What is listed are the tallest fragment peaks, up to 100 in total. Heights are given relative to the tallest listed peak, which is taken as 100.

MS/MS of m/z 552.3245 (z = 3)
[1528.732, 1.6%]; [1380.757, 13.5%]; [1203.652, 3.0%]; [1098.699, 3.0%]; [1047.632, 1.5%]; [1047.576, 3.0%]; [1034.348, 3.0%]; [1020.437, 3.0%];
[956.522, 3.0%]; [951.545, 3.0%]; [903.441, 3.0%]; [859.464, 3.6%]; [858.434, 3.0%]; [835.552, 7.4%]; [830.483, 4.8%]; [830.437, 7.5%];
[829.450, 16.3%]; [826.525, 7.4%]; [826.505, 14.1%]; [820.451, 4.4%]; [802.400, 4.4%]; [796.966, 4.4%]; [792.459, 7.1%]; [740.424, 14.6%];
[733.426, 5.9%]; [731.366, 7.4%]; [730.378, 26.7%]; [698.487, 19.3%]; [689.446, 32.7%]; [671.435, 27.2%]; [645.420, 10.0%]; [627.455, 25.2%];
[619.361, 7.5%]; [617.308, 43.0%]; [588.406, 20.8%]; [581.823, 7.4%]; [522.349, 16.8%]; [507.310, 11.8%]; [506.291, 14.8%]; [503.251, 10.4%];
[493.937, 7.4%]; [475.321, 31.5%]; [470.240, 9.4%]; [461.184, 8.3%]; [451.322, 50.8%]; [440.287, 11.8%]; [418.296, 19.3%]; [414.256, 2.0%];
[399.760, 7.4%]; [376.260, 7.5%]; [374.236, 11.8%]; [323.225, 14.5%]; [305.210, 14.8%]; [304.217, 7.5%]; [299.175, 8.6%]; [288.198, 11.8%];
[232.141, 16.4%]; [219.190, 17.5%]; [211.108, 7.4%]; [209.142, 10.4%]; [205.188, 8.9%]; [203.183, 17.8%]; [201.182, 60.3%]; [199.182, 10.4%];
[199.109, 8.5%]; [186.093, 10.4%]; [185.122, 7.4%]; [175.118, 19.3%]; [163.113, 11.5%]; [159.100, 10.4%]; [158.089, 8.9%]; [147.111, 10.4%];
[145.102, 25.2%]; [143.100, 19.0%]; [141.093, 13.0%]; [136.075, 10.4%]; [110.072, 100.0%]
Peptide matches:
#1 (+304.21)-LGITHVLNAAEGR (99%)
Elemental formula: C65[13C]7H123N22[15N]O21 | Cleavages seen: 10 of 12 | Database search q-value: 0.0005 | Protein: Dual specificity protein phosphatase 3 (DUSP3, P51452)
Fragment annotation: H immonium (110.07); y1 (175.12); y2 (232.14); whole tag (305.21); b1 (418.30); b2 (475.32); y5 (503.25); y11-H2O(2+) (581.82); b3 (588.41); y6 (617.31); b4-H2O (671.44); b4 (689.45); y7 (730.38); b5 (826.51); y8 (829.45)

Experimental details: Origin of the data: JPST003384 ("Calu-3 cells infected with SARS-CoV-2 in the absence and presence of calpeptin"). Derived from Homo sapiens. Conditions of this sample: strain: Calu-3; material: cells. The proteins had been digested by trypsin. MS used: TripleTOF 5600.